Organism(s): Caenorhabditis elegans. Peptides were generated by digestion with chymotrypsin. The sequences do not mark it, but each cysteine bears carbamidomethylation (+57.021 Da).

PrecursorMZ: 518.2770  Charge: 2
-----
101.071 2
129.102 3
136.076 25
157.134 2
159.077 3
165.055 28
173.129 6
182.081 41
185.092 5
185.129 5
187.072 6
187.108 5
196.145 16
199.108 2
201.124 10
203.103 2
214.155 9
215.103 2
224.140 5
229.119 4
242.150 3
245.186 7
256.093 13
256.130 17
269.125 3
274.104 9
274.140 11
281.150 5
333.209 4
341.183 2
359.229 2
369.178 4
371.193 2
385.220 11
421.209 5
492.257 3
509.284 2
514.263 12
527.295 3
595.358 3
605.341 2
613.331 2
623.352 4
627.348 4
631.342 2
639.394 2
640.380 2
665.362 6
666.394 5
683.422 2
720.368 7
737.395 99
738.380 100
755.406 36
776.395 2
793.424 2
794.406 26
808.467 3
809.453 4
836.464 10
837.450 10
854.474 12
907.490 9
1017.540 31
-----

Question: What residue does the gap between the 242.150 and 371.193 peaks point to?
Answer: gap=129.043; residue=glutamate (E); residue mass=129.043

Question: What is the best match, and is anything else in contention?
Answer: QLERIDVY
Confidence: 99%

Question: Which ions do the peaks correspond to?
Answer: 101.071: a1, 136.076: immonium Y, 182.081: y1, 187.108: int. DV-CO, 201.124: int. ID-CO, 214.155: a2, 215.103: int. DV, 224.140: b2-H2O, 229.119: int. ID, 242.150: b2, 281.150: y2, 371.193: b3, 385.220: int. RID, 509.284: b4-H2O, 514.263: int. ERID, 527.295: b4, 623.352: b5-NH3, 640.380: b5, 665.362: y5, 737.395: b6-H2O, 738.380: b6-NH3, 755.406: b6, 776.395: y6-H2O, 794.406: y6, 836.464: b7-H2O, 837.450: b7-NH3, 854.474: b7, 907.490: y7